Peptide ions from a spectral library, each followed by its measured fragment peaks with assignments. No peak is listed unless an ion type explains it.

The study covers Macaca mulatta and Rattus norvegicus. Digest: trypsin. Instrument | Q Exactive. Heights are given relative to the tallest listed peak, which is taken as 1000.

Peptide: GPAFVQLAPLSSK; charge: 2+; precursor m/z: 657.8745
101.071: 154 = Imm-Q / 120.081: 462 = Imm-F / 127.087: 296 = a2 / 129.102: 475 = y1-H2O / 130.086: 128 = y1-NH3 /
147.113: 276 = y1 / 155.081: 557 = b2 / 157.133: 228 = int LA-CO / 169.097: 127 = int PA / 185.128: 258 = int LA /
198.124: 80 = a3 / 201.123: 75 = int LS / 226.118: 627 = b3 / 228.134: 89 = int VQ / 234.144: 101 = y2 /
242.149: 96 = int QL / 321.176: 223 = y3 / 341.218: 99 = int VQL / 345.191: 408 = a4 / 373.186: 214 = b4 /
444.261: 225 = a5 / 472.256: 121 = b5 / 513.304: 110 = y5-H2O / 531.313: 1000 = y5 / 602.350: 450 = y6 /
715.435: 263 = y7 / 825.486: 82 = y8-H2O / 826.468: 281 = y8-NH3 / 843.495: 331 = y8 / 942.561: 416 = y9 /
1089.634: 128 = y10 / 1160.658: 110 = y11
Chance of being right: 99%

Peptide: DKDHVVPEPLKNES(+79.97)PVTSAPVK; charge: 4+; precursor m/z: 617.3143
183.148: 137 = int PL-CO / 197.128: 178 = int VP / 211.143: 66 = int PL / 226.118: 53 = b2-H2O / 227.102: 650 = b2-NH3 /
237.134: 54 = int HV / 242.185: 51 = int LK / 246.181: 122 = y2 / 253.093: 124 = int DH / 298.145: 255 = b5++ /
339.237: 146 = int PLK / 343.232: 686 = y3 / 347.680: 236 = b6++ / 352.159: 164 = int DHV / 414.272: 219 = y4 /
460.725: 155 = b8++ / 468.215: 59 = a4 / 480.256: 58 = int KDHV / 496.212: 713 = b4 / 501.302: 316 = y5 /
567.284: 222 = a5 / 577.270: 102 = b5-H2O / 582.324: 54 = int PLKNE / 595.281: 925 = b5 / 602.348: 915 = y6 /
619.837: 151 = y12-H3PO4++ / 666.354: 307 = a6 / 668.826: 58 = y12++ / 677.329: 127 = b6-NH3 / 694.349: 1000 = b6 /
724.905: 454 = y14-H3PO4++ / 773.893: 326 = y14++ / 798.471: 285 = y8 / 837.945: 185 = y16-H3PO4++ / 867.489: 110 = y9-H3PO4 /
886.940: 61 = y16++ / 920.442: 175 = b8 / 996.530: 60 = y10-H3PO4 / 997.536: 62 = y10-H3PO4 M+1 / 1110.571: 170 = y11-H3PO4
Chance of being right: 99%